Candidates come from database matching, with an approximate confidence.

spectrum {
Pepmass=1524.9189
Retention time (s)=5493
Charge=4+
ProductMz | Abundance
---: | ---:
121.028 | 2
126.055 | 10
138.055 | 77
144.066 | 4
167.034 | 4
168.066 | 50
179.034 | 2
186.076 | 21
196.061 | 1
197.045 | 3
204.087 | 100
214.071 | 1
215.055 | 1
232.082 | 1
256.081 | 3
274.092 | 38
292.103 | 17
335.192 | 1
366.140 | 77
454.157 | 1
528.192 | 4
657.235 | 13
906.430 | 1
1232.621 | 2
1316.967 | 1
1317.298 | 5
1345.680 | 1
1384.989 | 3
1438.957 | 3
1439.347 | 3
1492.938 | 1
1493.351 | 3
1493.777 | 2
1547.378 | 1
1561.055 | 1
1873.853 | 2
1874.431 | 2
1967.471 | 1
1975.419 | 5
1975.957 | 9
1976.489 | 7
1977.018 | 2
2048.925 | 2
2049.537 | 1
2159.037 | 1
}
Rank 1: no confident match

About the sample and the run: Biological source: Homo sapiens. Protease: trypsin. Tandem mass spectra were obtained by HCD.